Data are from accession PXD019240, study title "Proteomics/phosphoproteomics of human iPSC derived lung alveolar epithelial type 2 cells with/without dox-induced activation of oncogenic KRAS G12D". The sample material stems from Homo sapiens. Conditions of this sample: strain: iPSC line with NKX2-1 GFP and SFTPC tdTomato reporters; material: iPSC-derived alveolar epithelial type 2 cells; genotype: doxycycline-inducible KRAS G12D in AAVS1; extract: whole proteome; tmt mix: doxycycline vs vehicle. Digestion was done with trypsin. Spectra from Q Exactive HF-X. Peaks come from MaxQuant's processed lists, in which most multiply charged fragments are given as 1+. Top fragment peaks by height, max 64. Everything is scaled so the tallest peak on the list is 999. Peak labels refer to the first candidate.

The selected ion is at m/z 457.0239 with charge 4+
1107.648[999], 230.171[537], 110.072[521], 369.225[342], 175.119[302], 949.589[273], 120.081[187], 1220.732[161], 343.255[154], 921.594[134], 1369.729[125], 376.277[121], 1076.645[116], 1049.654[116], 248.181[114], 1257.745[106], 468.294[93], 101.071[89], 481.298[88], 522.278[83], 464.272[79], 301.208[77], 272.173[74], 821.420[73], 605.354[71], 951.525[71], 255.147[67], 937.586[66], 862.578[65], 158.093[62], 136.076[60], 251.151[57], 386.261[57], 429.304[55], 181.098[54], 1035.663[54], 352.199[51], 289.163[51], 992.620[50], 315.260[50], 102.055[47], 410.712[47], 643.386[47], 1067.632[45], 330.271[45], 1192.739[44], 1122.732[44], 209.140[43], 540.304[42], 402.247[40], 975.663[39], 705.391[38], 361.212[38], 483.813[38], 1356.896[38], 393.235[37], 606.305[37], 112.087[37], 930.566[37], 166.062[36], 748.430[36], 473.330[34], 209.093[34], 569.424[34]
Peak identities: {"b5+": 1107.65, "tag ion": 230.17, "H immonium": 110.07, "y3+": 369.23, "y1+": 175.12, "b6+": 1220.73, "y4+": 468.29, "b2+": 522.28, "y2+": 272.17, "y5+": 605.35, "y2-NH3+": 255.15, "y1-NH3+": 158.09, "Y immonium": 136.08, "internal IH": 251.15, "y3-NH3+": 352.20, "b4+": 992.62, "E immonium": 102.06, "a6+": 1192.74, "b1+": 393.24, "R-NH3 immonium": 112.09}
Candidate: [TMT6plex]-YEIK[TMT6plex]DIHVPPR
Certainty: 0.99
Molecular formula: C79[13C]8H139N19[15N]2O21 | Backbone bonds with an ion: 9 of 10 | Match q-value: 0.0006 | From protein: Stomatin-like protein 2, mitochondrial (STOML2, Q9UJZ1) | Observed mass: 1824.066 Da | Residues the ladder does not order: I3-K4